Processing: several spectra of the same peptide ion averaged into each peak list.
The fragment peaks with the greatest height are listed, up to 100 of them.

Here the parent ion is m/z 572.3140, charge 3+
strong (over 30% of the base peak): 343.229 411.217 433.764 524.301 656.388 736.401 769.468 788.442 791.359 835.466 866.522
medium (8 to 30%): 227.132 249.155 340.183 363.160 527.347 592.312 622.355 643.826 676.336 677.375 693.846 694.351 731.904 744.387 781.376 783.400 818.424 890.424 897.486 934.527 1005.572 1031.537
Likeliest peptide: YAQFSLAVVNQIHPK
Match probability: 90%
Elemental formula: C80H123N21O21; Theoretical neutral mass: 1713.9202 Da; Explained intensity: 26%
Fragment annotation: y2-NH3 227.132 | b3 363.160 | y5 622.355 | y13-H2O++ 731.904 | y6 736.401 | b7 781.376 | y7 835.466 | y8 934.527 | y9 1005.572

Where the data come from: In terms of species, the sample is from Zea mays. For these spectra the fragmentation method was CID.